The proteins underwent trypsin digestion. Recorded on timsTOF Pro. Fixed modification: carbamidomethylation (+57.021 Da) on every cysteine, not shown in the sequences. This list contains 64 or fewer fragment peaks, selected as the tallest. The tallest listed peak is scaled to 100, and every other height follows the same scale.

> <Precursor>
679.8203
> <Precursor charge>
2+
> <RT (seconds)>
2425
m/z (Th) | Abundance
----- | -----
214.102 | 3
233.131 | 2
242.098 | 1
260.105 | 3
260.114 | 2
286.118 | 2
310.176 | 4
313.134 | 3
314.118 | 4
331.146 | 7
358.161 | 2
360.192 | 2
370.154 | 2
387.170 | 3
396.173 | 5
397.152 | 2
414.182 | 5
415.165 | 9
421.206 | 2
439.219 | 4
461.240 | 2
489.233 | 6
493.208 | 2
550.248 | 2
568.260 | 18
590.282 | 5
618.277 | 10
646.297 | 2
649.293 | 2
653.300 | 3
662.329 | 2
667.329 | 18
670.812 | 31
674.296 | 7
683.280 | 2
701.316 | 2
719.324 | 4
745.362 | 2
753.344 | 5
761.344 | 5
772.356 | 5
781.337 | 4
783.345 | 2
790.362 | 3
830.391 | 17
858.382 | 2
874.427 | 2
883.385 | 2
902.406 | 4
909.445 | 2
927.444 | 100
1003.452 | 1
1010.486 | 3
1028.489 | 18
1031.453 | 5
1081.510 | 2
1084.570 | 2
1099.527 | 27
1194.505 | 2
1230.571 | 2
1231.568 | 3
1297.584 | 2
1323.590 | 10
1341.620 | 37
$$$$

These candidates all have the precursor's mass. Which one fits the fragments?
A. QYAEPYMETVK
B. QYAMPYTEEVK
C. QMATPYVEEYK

The answer is C, QMATPYVEEYK. b and y ions with a match: 1 for A, 1 for B and 11 for C.

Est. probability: 99%
Annotation:
- y2, 310.176
- y3, 439.219
- y4, 568.260
- y5, 667.329
- y6, 830.391
- y7, 927.444
- y8, 1028.489
- y9, 1099.527
- y10, 1230.571
- b2, 260.105
- b3, 331.146
- y3-H2O, 421.206
- y4-H2O, 550.248
- y8-H2O, 1010.486
- y9-H2O, 1081.510
- b2-H2O, 242.098
- b3-H2O, 313.134
- b3-NH3, 314.118
- b4-H2O, 414.182
- b4-NH3, 415.165
- b6-H2O, 674.296
- b8-H2O, 902.406
- b9-H2O, 1031.453
- b10-H2O, 1194.505
- prec-H2O^2, 670.812
- internal-VEE, 358.161
- internal-PYV, 360.192
- internal-TPYV, 461.240
- internal-PYVE, 489.233
- internal-PYVEE, 618.277
- internal-PYVEEY, 781.337